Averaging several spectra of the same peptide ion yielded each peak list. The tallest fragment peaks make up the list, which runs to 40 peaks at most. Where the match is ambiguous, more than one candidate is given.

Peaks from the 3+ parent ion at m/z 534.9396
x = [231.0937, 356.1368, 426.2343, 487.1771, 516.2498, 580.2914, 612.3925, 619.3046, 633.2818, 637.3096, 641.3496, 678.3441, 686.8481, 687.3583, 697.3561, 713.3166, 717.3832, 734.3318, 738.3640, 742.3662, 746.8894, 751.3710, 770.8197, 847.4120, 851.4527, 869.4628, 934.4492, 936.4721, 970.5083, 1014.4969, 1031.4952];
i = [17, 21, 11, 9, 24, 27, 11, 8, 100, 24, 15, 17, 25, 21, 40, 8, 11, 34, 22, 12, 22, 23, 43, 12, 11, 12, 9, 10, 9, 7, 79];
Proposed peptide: TEVNKPSLTPEEMK - secure
Chemical formula: C68H115N17O25S; Theoretical neutral mass: 1601.7971 Da; Bond coverage: 9 of 13; Residues the ladder does not order: P10-K14
Marked peaks: 231.0937 (b2), 356.1368 (PEE internal), 426.2343 (b8-H2O(2+)), 487.1771 (PEEM internal), 516.2498 (y9(2+)), 580.2914 (y10(2+)), 633.2818 (y5), 637.3096 (y11(2+)), 678.3441 (y12-NH3(2+)), 686.8481 (y12(2+)), 687.3583 (y12(2+) isotope), 734.3318 (y6), 738.3640 (b7-H2O), 742.3662 (y13-H2O(2+)), 751.3710 (y13(2+)), 847.4120 (y7), 851.4527 (b8-H2O), 869.4628 (b8), 934.4492 (y8), 970.5083 (b9), 1031.4952 (y9)

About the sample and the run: The sample was taken from Zea mays. Fragmentation mode: CID.